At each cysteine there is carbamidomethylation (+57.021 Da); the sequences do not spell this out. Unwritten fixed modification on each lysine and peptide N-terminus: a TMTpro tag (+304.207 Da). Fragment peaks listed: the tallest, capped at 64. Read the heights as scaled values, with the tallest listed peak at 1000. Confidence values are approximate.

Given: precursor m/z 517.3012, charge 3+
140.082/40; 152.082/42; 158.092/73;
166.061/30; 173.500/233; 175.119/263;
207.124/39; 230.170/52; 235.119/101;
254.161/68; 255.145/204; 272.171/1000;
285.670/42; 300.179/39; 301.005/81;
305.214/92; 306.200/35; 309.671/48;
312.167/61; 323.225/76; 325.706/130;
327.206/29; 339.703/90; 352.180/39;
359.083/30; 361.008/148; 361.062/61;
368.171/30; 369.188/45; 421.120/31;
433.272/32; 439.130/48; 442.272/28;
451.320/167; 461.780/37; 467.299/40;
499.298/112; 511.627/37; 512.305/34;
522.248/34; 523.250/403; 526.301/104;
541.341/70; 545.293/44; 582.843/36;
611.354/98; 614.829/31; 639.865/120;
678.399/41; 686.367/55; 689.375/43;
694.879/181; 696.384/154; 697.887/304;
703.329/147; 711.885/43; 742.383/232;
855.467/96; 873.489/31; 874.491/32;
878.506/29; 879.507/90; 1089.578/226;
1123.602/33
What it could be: {"RPHIGGELGGPR": "75%", "RPHLGGELGGPR": "20%"}
Annotation for the first candidate:
  158.092 y1-17
  175.119 y1
  207.124 internal-PH-28
  235.119 internal-PH
  254.161 y2-18
  255.145 y2-17
  272.171 y2
  305.214 cleaved tag
  312.167 y3-17
  339.703 b3-17^2
  369.188 y4-17
  433.272 b5^2
  461.780 b6^2
  499.298 y5
  511.627 parent-17^3
  526.301 b7^2
  541.341 b2-17
  545.293 y11^2
  582.843 b8^2
  611.354 b9^2
  639.865 b10^2
  678.399 b3-17
  742.383 y8
  855.467 y9
  1089.578 y11

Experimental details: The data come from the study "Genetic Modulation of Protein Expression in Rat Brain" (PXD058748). The sample was prepared from Rattus norvegicus. Sample details: material: whole brain. Digestion: trypsin. Peptides were fragmented with HCD and the spectra were recorded on Orbitrap Fusion.